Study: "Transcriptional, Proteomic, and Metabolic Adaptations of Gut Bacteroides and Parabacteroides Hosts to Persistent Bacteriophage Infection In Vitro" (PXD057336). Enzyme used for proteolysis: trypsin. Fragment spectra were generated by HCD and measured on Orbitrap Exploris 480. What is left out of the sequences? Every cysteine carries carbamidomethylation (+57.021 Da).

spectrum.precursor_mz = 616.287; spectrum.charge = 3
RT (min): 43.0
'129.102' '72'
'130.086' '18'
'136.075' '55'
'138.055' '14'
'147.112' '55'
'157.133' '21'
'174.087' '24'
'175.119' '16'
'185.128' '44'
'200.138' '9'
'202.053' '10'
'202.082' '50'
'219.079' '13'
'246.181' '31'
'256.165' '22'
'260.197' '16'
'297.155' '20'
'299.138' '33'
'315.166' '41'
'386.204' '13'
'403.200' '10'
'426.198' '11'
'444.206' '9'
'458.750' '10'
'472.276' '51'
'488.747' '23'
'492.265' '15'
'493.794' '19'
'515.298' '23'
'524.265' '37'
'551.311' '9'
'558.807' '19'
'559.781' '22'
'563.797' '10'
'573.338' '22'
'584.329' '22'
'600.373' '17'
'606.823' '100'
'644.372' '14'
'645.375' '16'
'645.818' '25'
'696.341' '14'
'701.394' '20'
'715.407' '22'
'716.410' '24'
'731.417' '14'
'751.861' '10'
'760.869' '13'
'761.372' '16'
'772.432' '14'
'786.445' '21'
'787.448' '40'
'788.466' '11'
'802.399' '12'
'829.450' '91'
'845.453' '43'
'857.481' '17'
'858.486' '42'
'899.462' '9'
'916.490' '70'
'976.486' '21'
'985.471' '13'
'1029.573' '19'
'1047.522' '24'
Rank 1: YYETPDYISHSDTKK
Conf.: fairly high
PTMs: none | Theoretical neutral mass: 1845.8421 Da | Explained intensity: 20% | Cleavages seen: 5 of 14 | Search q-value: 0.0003 | Precursor neutral mass: 1845.839 Da
Assignments:
m/z 129.102: y1-H2O
m/z 136.075: imm(Y)
m/z 147.112: y1
m/z 299.138: a2
m/z 645.818: y11²⁺
m/z 130.086: y1-NH3
m/z 761.372: y13²⁺ M+1
m/z 696.341: y12²⁺
m/z 760.869: y13²⁺
m/z 802.399: y7
m/z 751.861: y13-H2O²⁺
Likely also present: NSLANMKPEVK/2 at m/z 615.83, with b2 202.082, y2 246.181, b3 315.166, b4 386.204, y4 472.276, y5 600.373, y7 845.453, y8 916.490, b9 985.471, y9 1029.573